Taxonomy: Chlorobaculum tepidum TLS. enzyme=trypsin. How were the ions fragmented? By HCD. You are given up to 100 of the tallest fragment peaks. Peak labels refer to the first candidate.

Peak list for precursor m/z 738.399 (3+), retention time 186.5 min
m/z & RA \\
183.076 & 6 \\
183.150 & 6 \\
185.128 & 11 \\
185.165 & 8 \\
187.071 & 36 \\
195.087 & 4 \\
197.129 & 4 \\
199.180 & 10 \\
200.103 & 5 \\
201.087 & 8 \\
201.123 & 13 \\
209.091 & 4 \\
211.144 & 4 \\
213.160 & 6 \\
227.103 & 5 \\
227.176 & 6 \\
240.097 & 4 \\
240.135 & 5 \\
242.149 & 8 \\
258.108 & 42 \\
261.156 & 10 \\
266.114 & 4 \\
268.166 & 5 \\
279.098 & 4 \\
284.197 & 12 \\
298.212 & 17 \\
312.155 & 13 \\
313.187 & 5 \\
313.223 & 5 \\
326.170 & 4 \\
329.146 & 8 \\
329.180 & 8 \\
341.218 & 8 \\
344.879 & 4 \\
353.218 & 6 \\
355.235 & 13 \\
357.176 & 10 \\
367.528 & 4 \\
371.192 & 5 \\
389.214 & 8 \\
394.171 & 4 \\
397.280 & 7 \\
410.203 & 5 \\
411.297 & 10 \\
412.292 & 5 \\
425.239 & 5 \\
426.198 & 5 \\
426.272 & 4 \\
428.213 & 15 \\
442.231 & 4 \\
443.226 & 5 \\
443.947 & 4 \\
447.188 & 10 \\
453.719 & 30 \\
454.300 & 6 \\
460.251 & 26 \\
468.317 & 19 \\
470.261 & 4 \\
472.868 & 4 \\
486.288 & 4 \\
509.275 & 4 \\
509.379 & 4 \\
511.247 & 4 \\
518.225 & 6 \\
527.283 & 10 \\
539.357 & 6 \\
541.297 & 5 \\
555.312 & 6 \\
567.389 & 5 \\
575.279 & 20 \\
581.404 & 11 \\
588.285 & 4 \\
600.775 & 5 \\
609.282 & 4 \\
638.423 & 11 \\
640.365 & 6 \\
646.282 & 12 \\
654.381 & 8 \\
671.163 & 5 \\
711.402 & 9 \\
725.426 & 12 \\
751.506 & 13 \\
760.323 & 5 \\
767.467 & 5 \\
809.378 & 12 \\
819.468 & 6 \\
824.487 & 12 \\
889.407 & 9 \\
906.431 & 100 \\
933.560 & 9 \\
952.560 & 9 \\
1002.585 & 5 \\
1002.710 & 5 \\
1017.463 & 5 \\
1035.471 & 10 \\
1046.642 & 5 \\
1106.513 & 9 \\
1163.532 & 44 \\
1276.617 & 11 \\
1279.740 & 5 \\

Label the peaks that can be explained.
| m/z | ion |
|---|---|
| 261.156 | y2 |
| 389.214 | y3 |
| 460.251 | y4 |
| 575.279 | y5 |
| 809.378 | y7 |
| 906.431 | y8 |
| 453.719 | y8^2+ |
| 1035.471 | y9 |
| 1106.513 | y10 |
| 1163.532 | y11 |
| 1276.617 | y12 |
| 187.071 | b2 |
| 258.108 | b3 |
| 357.176 | b4 |
| 428.213 | b5 |
| 527.283 | b6 |
| 640.365 | b7 |
| 824.487 | b9 |
| 443.226 | y4-NH3 |
| 889.407 | y8-NH3 |
| 1017.463 | y9-H2O |
| 240.097 | b3-H2O |
| 410.203 | b5-H2O |
| 509.275 | b6-H2O |
| 329.180 | a4 |
| 183.076 | internal EA-H2O |
| 185.128 | internal IA |
| 185.165 | internal VI-CO |
| 199.180 | internal II-CO |
| 200.103 | internal AQ |
| 201.087 | internal EA |
| 209.091 | internal EP-H2O |
| 213.160 | internal VI |
| 227.103 | internal EP |
| 227.176 | internal II |
| 242.149 | internal AVA |
| 279.098 | internal YD |
| 284.197 | internal AVI |
| 298.212 | internal IIA |
| 341.218 | internal AVAV |
| 355.235 | internal ALIG |
| 371.192 | internal EAVA |
| 397.280 | internal AVII |
| 411.297 | internal IIAL |
| 447.188 | internal PAYD |
| 518.225 | internal PAYDA |
| 646.282 | internal PAYDAQ |

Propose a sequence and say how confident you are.
- GEAVAVIIALIGAEPAYDAQNK (0.99)

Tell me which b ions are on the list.
b2, b3, b4, b5, b6, b7 and b9.